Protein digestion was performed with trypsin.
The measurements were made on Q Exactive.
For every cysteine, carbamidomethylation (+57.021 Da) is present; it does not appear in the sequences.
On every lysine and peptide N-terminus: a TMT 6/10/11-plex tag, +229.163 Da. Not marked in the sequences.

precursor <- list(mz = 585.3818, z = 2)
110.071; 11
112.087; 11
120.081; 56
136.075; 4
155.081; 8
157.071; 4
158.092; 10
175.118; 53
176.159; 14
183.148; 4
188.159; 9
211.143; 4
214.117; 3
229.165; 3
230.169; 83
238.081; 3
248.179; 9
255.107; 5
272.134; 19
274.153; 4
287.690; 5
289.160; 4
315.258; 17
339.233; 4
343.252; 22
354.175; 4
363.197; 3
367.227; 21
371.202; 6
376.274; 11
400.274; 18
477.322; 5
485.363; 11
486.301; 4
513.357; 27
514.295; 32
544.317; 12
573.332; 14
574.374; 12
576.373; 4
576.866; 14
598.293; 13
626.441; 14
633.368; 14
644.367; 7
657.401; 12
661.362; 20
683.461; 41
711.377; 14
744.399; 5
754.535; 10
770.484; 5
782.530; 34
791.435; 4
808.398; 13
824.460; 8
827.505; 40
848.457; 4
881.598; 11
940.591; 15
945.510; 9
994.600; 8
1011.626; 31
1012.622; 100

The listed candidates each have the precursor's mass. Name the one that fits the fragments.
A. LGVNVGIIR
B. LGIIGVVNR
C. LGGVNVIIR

Selected: B, LGIIGVVNR.

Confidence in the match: 0.99
Explained peaks: y1 (175.12), y2 (289.16), y5 (544.32), y6 (657.40), y7 (770.48), y8 (827.51), b1 (343.25), b2 (400.27), b3 (513.36), b4 (626.44), b5 (683.46), b6 (782.53), b7 (881.60), y1-NH3 (158.09), y2-NH3 (272.13), y3-NH3 (371.20), a1 (315.26), a3 (485.36), a6 (754.54), precursor-H2O^2 (576.37), precursor-NH3^2 (576.87), imm R-NH3 (112.09), intact tag (230.17)